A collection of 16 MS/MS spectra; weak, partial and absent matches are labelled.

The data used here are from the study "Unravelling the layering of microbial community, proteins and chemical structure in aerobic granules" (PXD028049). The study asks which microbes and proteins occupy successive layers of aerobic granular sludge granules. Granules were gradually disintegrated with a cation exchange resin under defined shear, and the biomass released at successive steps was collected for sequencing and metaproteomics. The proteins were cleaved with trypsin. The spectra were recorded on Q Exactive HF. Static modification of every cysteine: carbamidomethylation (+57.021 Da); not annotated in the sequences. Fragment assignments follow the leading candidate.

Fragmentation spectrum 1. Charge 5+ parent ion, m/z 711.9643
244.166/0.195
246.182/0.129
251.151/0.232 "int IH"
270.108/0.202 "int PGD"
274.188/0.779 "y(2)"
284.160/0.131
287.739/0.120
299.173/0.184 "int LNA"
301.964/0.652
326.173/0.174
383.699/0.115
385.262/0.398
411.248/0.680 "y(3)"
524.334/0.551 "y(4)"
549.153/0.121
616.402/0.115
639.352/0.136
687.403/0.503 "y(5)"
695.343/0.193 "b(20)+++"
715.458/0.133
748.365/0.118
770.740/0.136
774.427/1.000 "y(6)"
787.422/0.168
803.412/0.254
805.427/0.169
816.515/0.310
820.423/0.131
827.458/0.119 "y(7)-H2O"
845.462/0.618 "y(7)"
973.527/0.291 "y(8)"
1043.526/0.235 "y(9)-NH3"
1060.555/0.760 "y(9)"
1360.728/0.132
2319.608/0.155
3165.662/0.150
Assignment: GEPGDHNGPTVFATHSTHKLLNALSQASYIHVR isolated at M+1, probability 65%; GEPGDHN[+0.9840]GPTVFATHSTHKLLNALSQASYIHVR, probability 20%; another sequence or form, probability 15%
Precursor neutral mass: 3554.785 Da (M+1 peak)

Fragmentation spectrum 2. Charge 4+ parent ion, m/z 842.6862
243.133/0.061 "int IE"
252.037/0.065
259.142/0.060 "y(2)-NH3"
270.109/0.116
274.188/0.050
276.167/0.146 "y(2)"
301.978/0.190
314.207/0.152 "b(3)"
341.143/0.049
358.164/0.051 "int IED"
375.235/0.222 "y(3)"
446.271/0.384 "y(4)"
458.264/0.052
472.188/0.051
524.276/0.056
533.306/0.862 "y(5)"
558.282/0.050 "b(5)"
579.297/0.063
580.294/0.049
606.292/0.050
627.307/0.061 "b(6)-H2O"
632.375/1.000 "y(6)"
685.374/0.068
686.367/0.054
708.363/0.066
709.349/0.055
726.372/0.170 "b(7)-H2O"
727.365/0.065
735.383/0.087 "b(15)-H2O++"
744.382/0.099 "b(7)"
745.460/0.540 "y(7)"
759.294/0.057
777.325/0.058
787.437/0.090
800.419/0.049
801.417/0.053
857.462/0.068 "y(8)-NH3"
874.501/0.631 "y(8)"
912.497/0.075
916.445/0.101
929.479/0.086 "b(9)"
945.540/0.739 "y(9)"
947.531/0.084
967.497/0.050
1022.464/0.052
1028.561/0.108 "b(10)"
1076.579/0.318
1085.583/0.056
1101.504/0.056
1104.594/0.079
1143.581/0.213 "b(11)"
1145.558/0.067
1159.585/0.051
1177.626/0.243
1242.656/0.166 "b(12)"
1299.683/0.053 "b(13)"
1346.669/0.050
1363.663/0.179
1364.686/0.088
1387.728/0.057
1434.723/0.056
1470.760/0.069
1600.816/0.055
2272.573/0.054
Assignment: SLIEDSVGKVDVGSTLVESAGETM[+15.9949]AEIVSAVTR isolated at M+2, probability 99%
Calculated monoisotopic mass: 3364.6919 Da
Precursor neutral mass: 3366.716 Da (M+2 peak)
Order not fixed by the main ion series: S1-I3, E4-D5, S6-V7, G8-K9, S14-M24, T32-R33

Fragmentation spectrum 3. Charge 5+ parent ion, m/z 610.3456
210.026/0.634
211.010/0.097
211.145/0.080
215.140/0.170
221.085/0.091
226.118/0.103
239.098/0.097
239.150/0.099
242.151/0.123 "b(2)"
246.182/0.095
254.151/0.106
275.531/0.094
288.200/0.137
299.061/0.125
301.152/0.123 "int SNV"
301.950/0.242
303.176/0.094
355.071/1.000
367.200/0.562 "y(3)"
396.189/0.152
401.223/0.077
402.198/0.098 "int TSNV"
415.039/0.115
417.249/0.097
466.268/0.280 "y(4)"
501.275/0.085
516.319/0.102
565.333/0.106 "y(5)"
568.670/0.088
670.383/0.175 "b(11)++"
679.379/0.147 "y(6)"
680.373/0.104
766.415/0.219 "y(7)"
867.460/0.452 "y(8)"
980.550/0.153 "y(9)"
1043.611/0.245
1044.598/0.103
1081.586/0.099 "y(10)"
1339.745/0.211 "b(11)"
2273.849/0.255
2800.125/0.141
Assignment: IQKLHTYRDAIPTQSVLTITSNVVYGK isolated at M+2, probability 90%
Calculated monoisotopic mass: 3044.6659 Da
Precursor neutral mass: 3046.692 Da (M+2 peak)
Order not fixed by the main ion series: I1-Q2, K3-I11, P12-L17, Y25-K27

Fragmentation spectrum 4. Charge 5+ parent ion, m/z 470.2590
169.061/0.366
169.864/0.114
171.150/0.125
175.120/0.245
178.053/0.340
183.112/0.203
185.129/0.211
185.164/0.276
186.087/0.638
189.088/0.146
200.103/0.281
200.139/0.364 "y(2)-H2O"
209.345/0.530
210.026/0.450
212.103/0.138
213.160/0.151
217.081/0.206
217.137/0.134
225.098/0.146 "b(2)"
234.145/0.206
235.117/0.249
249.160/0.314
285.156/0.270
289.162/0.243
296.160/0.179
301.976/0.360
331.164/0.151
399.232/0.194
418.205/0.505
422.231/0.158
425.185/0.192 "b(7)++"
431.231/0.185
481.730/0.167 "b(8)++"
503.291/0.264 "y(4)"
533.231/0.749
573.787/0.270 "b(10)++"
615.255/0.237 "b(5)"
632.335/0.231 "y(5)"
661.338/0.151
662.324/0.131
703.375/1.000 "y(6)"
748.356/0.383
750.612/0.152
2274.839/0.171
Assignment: HSFNEPHILAIAQAIAEERAK isolated at M+2, probability 90%
Calculated monoisotopic mass: 2344.2288 Da
Precursor neutral mass: 2346.259 Da (M+2 peak)
Order not fixed by the main ion series: H1-S2, F3-E5, P6-H7, L9-A10, I11-I15, E18-K21

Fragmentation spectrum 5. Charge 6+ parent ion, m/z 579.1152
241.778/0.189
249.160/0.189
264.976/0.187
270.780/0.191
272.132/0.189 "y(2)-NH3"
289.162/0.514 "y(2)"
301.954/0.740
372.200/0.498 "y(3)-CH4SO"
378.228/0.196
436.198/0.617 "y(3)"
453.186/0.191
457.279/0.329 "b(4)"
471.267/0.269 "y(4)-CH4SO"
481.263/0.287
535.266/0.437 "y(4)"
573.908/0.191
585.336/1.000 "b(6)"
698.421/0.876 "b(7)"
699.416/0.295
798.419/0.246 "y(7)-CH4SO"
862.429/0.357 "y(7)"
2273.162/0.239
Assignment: KTNLAGLMDGYFHHEASIEGGQHLNVNVM[+15.9949]NR isolated at M+1, probability 55%; another sequence or form, probability 45%
Precursor neutral mass: 3468.648 Da (M+1 peak)

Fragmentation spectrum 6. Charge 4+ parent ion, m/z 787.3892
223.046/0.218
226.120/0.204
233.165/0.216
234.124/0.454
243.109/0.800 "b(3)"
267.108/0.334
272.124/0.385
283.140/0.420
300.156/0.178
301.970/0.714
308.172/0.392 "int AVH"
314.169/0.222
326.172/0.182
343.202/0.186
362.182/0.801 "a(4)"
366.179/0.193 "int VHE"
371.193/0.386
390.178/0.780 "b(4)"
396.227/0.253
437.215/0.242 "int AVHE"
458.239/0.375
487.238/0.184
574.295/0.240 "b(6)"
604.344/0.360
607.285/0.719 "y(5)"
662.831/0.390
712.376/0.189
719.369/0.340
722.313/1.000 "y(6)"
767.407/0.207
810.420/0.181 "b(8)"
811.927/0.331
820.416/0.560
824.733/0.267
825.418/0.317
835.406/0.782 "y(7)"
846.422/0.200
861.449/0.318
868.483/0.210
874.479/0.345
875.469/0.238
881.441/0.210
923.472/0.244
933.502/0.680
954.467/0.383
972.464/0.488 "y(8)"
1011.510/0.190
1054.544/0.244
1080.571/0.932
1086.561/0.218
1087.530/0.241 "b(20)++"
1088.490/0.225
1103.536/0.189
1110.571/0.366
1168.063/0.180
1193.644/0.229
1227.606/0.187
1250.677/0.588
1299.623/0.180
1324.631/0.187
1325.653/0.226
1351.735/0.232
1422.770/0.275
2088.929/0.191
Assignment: GANFIAVHEMLDGFRTALTEHLDTMAER isolated at M+1, probability 90%
Calculated monoisotopic mass: 3144.5121 Da
Precursor neutral mass: 3145.528 Da (M+1 peak)
Order not fixed by the main ion series: G1-N3, I5-A6, V7-H8, E9-E20, T24-R28

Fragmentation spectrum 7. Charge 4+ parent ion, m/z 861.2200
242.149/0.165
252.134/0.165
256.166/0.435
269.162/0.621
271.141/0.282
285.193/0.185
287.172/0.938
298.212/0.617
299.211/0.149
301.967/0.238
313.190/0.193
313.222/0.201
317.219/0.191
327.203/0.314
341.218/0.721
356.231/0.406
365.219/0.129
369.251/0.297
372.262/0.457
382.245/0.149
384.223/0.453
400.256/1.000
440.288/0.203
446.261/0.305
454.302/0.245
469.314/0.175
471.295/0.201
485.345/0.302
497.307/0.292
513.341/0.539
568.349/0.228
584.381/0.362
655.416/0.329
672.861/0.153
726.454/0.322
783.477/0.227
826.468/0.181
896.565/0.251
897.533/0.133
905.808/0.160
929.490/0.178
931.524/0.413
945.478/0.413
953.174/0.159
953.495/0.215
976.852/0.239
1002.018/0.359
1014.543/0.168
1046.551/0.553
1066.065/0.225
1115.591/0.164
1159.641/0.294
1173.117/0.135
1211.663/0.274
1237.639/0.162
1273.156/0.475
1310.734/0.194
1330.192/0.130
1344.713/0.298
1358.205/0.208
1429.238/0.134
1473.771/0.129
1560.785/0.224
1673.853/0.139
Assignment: unassigned
Precursor neutral mass: 3440.851 Da

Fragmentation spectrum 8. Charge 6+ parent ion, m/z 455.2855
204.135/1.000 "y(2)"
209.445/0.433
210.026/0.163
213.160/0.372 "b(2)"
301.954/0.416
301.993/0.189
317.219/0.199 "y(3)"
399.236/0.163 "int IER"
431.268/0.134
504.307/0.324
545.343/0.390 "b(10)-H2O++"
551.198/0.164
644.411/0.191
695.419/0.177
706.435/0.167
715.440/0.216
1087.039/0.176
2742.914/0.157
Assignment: IVIERPAKSIRVTIHTARPGIVIGK isolated at M+2, probability 60%; another sequence or form, probability 40%
Precursor neutral mass: 2725.669 Da (M+2 peak)

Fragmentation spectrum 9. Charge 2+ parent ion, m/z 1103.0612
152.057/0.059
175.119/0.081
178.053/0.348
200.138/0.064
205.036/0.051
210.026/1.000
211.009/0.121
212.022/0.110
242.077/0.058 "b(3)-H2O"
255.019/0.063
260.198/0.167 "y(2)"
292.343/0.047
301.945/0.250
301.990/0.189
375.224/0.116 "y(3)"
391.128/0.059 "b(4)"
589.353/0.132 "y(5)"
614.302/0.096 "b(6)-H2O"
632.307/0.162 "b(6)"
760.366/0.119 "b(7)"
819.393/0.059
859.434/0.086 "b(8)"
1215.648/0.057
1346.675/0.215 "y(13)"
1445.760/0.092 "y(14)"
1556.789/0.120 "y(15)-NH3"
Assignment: DGSMKIQVGANDGETITIDLK, probability 90%
Calculated monoisotopic mass: 2204.0995 Da
Precursor neutral mass: 2204.108 Da
Order not fixed by the main ion series: D1-M4, K5-I6, G9-I16, T17-I18, L20-K21

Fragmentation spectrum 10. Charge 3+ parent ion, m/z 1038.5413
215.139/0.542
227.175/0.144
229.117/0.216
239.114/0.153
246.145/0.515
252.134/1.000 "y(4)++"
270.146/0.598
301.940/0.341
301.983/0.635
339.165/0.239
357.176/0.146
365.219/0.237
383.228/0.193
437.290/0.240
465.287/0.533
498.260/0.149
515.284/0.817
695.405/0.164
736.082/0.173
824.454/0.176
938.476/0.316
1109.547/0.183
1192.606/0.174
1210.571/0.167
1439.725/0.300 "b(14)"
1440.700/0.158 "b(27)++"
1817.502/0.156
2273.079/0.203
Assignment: AGATGVQWCLQGLPLQSNEVTEVAVRDGR isolated at M+2, probability 25%; LDKIENPSIGGITTNFTIPSTKDSLYCK isolated at M+1, probability 10%; another sequence or form, probability 65%
Precursor neutral mass: 3112.602 Da (M+2 peak)

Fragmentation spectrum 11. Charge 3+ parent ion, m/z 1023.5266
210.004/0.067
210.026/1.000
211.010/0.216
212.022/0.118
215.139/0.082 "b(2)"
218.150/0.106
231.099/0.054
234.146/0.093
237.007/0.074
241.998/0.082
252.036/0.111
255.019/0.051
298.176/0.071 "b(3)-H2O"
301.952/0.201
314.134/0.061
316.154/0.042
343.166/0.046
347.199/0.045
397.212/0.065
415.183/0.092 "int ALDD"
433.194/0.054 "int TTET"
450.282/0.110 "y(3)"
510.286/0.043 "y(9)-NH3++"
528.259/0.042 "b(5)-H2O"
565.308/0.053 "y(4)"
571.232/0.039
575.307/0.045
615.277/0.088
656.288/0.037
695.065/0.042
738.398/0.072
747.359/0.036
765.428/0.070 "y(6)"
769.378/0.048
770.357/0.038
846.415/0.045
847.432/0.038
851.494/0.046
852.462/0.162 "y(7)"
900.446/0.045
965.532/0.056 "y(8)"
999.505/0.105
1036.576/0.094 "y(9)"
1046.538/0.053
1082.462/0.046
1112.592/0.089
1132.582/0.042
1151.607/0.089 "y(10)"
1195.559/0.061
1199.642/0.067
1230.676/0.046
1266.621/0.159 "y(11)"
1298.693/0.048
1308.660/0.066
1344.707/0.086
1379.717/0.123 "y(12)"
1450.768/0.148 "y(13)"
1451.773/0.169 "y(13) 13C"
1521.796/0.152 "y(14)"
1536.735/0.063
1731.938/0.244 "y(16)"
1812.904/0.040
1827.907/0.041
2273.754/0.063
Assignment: ITTETTSAGSATTNPLAALDDAISSIDKFR isolated at M+1, probability 70%; ITTETTSAGSATTN[+0.9840]PLAALDDAISSIDKFR, probability 20%
Precursor neutral mass: 3067.558 Da (M+1 peak)

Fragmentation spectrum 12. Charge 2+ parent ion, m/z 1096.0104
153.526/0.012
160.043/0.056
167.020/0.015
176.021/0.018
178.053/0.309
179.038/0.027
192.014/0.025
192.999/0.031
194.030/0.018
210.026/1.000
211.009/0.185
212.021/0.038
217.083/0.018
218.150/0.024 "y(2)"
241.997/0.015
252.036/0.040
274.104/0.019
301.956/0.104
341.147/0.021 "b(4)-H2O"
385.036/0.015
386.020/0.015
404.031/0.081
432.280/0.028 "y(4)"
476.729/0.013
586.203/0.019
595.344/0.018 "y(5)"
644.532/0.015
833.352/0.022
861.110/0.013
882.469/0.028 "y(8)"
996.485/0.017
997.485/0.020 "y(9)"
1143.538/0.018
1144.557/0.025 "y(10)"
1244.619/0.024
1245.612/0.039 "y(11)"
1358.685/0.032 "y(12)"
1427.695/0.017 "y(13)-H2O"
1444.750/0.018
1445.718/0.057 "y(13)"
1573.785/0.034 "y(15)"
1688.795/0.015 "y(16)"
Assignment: AASEGSDGASLTFN[+0.9840]GTEYTIAK, probability 90%
Calculated monoisotopic mass: 2189.9964 Da
Precursor neutral mass: 2190.006 Da
Order not fixed by the main ion series: A1-S6, G8-A9, G15-E17, T19-I20, A21-K22

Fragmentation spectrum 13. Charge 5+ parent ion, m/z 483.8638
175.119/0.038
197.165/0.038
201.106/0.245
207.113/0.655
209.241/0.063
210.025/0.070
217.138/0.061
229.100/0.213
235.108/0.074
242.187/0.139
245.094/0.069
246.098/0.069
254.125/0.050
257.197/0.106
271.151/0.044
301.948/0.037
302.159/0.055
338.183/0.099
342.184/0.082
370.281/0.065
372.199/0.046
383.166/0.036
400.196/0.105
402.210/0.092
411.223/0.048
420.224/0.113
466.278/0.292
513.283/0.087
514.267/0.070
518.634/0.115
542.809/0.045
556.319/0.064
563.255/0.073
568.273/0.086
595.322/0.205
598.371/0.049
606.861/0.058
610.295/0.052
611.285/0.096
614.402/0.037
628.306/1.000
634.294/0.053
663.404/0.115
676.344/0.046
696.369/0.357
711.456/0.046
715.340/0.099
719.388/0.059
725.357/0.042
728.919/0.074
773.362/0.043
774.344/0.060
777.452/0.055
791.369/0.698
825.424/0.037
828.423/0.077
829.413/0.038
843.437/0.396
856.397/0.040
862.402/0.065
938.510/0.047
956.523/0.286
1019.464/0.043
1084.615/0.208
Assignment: unidentified
Precursor neutral mass: 2414.283 Da

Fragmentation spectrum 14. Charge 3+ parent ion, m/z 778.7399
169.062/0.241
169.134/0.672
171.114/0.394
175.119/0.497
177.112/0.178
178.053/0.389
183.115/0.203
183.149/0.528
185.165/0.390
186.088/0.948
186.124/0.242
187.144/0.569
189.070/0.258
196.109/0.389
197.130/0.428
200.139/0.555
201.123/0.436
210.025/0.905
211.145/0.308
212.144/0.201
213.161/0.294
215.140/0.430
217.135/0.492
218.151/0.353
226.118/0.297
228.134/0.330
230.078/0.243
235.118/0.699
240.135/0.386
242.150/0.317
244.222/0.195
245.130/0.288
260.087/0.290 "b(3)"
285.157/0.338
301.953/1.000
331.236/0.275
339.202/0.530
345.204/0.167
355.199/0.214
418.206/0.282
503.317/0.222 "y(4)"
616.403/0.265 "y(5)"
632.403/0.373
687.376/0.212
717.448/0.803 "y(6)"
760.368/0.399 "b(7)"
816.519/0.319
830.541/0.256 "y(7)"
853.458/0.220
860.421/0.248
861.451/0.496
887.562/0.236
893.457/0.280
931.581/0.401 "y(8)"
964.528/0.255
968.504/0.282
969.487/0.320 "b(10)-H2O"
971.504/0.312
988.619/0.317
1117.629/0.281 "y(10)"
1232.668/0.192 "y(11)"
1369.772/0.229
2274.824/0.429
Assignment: DGSMKIQVGANDGETITIDLKK isolated at M+1, probability 85%; another sequence or form, probability 15%
Calculated monoisotopic mass: 2332.1944 Da
Precursor neutral mass: 2333.198 Da (M+1 peak)
Order not fixed by the main ion series: D1-S3, M4-Q7, V8-N11, G13-E14, D19-K22

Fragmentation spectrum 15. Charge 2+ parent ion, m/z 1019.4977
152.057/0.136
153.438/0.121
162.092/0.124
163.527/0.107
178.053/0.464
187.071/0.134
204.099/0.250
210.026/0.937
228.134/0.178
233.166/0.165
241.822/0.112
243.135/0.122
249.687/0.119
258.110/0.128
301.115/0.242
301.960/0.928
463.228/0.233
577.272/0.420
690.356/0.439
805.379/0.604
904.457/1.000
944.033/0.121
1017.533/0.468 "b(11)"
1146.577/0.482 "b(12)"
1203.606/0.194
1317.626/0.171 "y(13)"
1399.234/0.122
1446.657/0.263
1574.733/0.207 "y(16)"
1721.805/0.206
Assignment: SSKASLGSLEGEAEAEASSPK isolated at M+3, probability 35%; another sequence or form, probability 65%
Precursor neutral mass: 2036.981 Da (M+3 peak)

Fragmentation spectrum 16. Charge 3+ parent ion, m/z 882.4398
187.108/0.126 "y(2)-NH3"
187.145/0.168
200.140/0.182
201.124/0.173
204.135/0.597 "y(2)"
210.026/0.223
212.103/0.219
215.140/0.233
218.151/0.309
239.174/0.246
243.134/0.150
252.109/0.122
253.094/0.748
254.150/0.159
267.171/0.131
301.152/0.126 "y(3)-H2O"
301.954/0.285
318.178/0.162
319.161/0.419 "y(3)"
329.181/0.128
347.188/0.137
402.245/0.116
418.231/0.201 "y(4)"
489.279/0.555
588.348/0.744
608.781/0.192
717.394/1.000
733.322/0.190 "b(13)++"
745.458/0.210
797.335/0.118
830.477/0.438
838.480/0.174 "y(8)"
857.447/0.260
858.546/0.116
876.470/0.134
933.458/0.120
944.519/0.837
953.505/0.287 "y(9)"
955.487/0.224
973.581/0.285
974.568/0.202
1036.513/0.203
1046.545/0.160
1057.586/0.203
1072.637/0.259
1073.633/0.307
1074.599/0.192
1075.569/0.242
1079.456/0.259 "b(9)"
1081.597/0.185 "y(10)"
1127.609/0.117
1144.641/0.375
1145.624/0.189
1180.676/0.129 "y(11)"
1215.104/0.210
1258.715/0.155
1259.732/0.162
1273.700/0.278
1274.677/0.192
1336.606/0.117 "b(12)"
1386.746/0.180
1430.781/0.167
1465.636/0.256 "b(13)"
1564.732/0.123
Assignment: YDSTHGRFDGTVEVKDGHLIVN[+0.9840]GK, probability 90%
Calculated monoisotopic mass: 2644.2881 Da
Precursor neutral mass: 2644.298 Da
Order not fixed by the main ion series: Y1-D9, G10-V12, G17-I20, G23-K24